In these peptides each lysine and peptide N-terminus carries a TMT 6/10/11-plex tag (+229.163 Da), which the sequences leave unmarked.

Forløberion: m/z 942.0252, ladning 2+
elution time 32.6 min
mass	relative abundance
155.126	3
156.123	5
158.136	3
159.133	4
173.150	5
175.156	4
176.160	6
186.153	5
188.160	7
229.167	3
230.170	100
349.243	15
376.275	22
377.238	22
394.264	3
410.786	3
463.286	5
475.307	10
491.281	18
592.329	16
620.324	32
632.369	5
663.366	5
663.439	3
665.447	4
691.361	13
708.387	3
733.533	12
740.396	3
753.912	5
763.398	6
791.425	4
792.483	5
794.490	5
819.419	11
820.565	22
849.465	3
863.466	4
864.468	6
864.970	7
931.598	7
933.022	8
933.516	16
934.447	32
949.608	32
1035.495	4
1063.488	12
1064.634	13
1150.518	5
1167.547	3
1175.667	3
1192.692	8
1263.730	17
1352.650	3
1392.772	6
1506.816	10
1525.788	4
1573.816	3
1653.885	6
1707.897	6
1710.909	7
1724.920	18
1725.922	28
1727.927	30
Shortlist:
  FNEAQDESKK [very strong, 99%]
PTMs: only the fixed ones; Precursor error: -2.5 ppm; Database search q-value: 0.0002; Taxon: Drosophila melanogaster; Residues whose order the peaks leave open: none
Assigned peaks: intact tag at 230.17, a1 at 349.24, y1 at 376.28, b1 at 377.24, a2 at 463.29, b2 at 491.28, a3 at 592.33, b3 at 620.32, y7^2 at 632.37, a4 at 663.37, b4 at 691.36, y2 at 733.53, y9^2 at 753.91, a5 at 791.43, b5 at 819.42, y3 at 820.57, y4-H2O at 931.60, parent-H2O^2 at 933.02, parent-NH3^2 at 933.52, b6 at 934.45, y4 at 949.61, a7 at 1035.50, b7 at 1063.49, y5 at 1064.63, b8 at 1150.52, y6-NH3 at 1175.67, y6 at 1192.69, y7 at 1263.73, y8 at 1392.77, y9 at 1506.82

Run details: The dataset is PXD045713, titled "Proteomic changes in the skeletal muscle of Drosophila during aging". The specimen is from Drosophila melanogaster. The sample: run type: fraction series; strain: w1118; material: thorax (skeletal muscle), male; mixed conditions: age 1 week and 8 weeks; fraction: 13. Protein cleavage by trypsin. MS instrument: Orbitrap Fusion | fragmentation: HCD.